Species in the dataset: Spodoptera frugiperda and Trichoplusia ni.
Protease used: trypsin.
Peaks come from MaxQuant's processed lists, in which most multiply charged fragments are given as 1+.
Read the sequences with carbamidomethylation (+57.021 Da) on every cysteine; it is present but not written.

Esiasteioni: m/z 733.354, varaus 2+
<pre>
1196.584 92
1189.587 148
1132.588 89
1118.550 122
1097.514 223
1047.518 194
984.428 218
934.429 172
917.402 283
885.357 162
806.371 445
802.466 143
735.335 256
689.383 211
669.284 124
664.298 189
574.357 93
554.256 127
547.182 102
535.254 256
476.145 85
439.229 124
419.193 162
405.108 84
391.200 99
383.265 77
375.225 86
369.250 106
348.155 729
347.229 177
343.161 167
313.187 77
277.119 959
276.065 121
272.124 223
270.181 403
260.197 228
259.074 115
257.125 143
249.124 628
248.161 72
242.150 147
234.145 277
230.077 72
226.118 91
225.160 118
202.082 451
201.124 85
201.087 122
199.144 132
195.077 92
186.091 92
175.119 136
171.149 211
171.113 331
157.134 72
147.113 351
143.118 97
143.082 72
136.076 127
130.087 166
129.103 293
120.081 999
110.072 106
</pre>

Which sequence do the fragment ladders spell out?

The neutral mass of the precursor (m/z 733.354, 2+) is 1464.693 Da.

The y ladder begins at 19.018 (water plus a proton) and is read from the C-terminus:
y1 147.113: +128.095 = K
y2 260.197: +113.084 = L/I
y3 375.225: +115.028 = D
y4 535.254: +160.029 = C(+57.02)
y5 664.298: +129.044 = E
y6 735.335: +71.037 = A
y7 806.371: +71.036 = A
y8 934.429: +128.058 = Q
y9 1047.518: +113.089 = L/I
y10 1118.550: +71.032 = A
y11 1189.587: +71.037 = A
Difference between MH+ and the last y ion: 276.11 = a gap that could be E + F

Take a proton (1.007) as the start and read the b series from the N-terminus:
b2 277.119: +276.112 = a gap that could be E + F
b3 348.155: +71.036 = A
b4 419.193: +71.038 = A

What the steps support is [276.112]AALQAAECDLK; they leave the rest open. Mass does not tell L from I, so L stands for either.

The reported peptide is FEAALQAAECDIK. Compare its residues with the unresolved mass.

276.112: FE, 276.111 by calculation
The whole peptide comes to 1464.692 Da, against 1464.693 measured.

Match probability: 0.99
Peak assignments:
  120.081 Imm-F
  129.103 y1-H2O
  130.087 y1-NH3
  143.082 AA internal
  147.113 y1
  201.087 EA internal
  242.150 LQ internal
  249.124 a2
  260.197 y2
  272.124 EAA internal
  276.065 CD internal
  277.119 b2
  313.187 ALQ internal
  348.155 b3
  375.225 y3
  391.200 a4
  405.108 ECD internal
  419.193 b4
  476.145 AECD internal
  535.254 y4
  664.298 y5
  735.335 y6
  806.371 y7
  917.402 y8-NH3
  934.429 y8
  1047.518 y9
  1118.550 y10
  1189.587 y11